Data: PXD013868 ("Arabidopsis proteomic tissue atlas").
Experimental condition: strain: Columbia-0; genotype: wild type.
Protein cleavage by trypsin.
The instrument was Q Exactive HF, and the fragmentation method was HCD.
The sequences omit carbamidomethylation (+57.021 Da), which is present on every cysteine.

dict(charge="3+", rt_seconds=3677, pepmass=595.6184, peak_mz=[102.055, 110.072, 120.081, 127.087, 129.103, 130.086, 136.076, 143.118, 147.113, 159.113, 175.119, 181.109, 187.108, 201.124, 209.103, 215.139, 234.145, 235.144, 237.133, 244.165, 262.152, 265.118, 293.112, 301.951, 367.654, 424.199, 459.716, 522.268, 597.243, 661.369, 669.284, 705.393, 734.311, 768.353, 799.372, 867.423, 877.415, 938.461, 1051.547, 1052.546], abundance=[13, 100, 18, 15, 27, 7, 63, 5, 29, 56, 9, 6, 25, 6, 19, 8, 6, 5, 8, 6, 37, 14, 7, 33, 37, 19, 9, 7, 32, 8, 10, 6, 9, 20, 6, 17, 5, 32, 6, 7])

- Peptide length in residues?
  Length: 16 residues.

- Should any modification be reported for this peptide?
  No modification to report.

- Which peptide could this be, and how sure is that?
  HADMAAHLAVVEYDSR [very strong, 99%]

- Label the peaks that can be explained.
  175.12 (y1) | 262.15 (y2) | 669.28 (y5) | 768.35 (y6) | 867.42 (y7) | 938.46 (y8) | 1051.55 (y9) | 209.10 (b2) | 597.24 (b6) | 734.31 (b7) | 367.65 (b7^2) | 424.20 (b8^2) | 459.72 (b9^2) | 181.11 (a2) | 265.12 (internal EY-CO) | 293.11 (internal EY) | 102.06 (imm E) | 110.07 (imm H) | 136.08 (imm Y) | 1052.55 (y9 M+1)